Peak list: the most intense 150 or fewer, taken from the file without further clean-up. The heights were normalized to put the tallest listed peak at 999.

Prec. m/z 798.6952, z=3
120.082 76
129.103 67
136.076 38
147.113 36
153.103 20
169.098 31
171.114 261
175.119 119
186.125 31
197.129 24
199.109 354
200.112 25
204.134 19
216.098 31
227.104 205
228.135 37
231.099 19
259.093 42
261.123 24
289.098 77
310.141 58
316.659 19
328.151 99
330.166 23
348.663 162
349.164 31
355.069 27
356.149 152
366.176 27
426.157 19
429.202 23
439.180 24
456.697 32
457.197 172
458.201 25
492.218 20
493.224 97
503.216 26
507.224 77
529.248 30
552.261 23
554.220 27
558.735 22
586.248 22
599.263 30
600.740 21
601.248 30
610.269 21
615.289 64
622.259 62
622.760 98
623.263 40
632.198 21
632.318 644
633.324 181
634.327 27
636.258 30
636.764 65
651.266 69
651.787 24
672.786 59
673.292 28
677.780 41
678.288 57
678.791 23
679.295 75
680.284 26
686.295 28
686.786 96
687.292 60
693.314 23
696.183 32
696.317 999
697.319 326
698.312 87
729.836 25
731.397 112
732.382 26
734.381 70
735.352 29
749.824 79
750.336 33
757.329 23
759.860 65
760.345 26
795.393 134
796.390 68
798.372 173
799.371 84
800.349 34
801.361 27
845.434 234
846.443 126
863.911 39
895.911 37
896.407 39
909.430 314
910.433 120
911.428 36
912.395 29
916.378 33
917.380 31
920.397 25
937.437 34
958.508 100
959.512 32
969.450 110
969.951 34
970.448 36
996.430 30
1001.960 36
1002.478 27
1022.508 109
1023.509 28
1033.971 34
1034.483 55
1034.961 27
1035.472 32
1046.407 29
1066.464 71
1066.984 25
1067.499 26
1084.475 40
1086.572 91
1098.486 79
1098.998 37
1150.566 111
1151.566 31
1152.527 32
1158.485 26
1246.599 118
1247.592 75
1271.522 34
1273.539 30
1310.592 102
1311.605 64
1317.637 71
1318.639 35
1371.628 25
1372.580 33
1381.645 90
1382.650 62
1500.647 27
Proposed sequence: TPEEFSQGHAC(+57.02)GAINVPYM(+15.99)NR
Confidence: 0.99
PTMs: carbamidomethylation on C11 and oxidation on M19
Chemical formula: C101H152N30O34S2
Theoretical neutral mass: 2393.0529 Da
Backbone bonds with an ion: 15 of 20
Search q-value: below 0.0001
Residues whose order the peaks leave open: T1-P2, S6-G8, Y18-N20
Annotation: 120.082 = immonium F, 136.076 = immonium Y, 171.114 = a2, 175.119 = y1, 197.129 = int(VP), 199.109 = b2, 200.112 = b2 iso1, 216.098 = int(SQ), 227.104 = int(PE), 228.135 = int(IN), 231.099 = int(EE-CO), 259.093 = int(EE), 261.123 = int(PY), 289.098 = int(AC(+57.02)G), 310.141 = b3-H2O, 328.151 = b3, 348.663 = y5^2+, 349.164 = y5^2+ iso1, 356.149 = int(PEE), 426.157 = int(GHAC(+57.02)), 429.202 = a4, 439.180 = b4-H2O, 457.197 = b4, 458.201 = b4 iso1, 503.216 = int(PEEF), 507.224 = b9^2+, 586.248 = b5-H2O, 599.263 = y4, 622.760 = b11^2+, 623.263 = b11^2+ iso1, 632.318 = y5-CH4SO, 633.324 = y5-CH4SO iso1, 634.327 = y5-CH4SO iso2, 651.266 = b12^2+, 677.780 = b13-H2O^2+, 678.288 = b13-H2O^2+ iso1, 678.791 = b13-H2O^2+ iso2, 679.295 = y5-NH3, 686.786 = b13^2+, 687.292 = b13^2+ iso1, 696.317 = y5, 697.319 = y5 iso1, 759.860 = y13^2+, 795.393 = y6, 796.390 = y6 iso1, 800.349 = b15^2+, 845.434 = y7-CH4SO, 846.443 = y7-CH4SO iso1, 863.911 = y16-CH4SO^2+, 895.911 = y16^2+, 896.407 = y16^2+ iso1, 909.430 = y7, 910.433 = y7 iso1, 969.450 = y17^2+, 969.951 = y17^2+ iso1, 970.448 = y17^2+ iso2, 996.430 = b9-NH3, 1022.508 = y8, 1023.509 = y8 iso1, 1033.971 = y18^2+, 1066.464 = b10-H2O, 1084.475 = b10, 1086.572 = y10-CH4SO, 1098.486 = y19^2+, 1150.566 = y10, 1151.566 = y10 iso1, 1246.599 = y11-CH4SO, 1247.592 = y11-CH4SO iso1, 1310.592 = y11, 1311.605 = y11 iso1, 1317.637 = y12-CH4SO, 1318.639 = y12-CH4SO iso1, 1372.580 = b13, 1381.645 = y12, 1382.650 = y12 iso1

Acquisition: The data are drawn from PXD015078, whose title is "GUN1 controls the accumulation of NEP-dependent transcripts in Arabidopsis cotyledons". The material is from Arabidopsis thaliana. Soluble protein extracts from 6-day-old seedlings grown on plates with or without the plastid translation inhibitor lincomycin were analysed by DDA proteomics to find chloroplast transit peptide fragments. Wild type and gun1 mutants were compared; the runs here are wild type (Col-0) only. The sample: strain: Col-0; genotype: wild type; material: seedlings (cotyledons); treatment: lincomycin; time: 6 days after sowing; extract: soluble protein fraction. Digested with trypsin. Recorded on Q Exactive.